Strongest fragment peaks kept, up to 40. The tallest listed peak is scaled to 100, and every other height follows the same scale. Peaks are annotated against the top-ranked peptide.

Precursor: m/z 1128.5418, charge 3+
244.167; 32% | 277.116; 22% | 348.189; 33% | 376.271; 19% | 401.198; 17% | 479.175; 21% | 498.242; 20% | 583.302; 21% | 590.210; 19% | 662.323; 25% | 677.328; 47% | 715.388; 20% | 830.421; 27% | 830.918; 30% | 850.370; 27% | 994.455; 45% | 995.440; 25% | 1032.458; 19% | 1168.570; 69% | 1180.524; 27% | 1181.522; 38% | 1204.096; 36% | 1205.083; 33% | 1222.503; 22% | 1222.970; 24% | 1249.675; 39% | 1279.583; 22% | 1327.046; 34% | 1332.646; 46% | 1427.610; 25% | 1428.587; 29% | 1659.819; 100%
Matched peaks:
y8 994.455
y10 1180.524
y11 1279.583
y15 1659.819
y15++ 830.421
y21++ 1168.570
y22++ 1204.096
b4 479.175
y5-NH3 677.328
b5-H2O 590.210
int FE 277.116
y15++ M+1 830.918
y10 M+1 1181.522
Candidates, best first:
1. SFEDELGAQAPLGFFDPLGLVADGDQEKFDR	low
Neutral mass: 3382.604 Da

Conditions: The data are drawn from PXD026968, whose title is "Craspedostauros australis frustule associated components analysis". Organism of origin: Craspedostauros australis. Recorded for this sample: material: frustule (cell wall) extract. Protein digestion was performed with trypsin. The instrument was Q Exactive HF.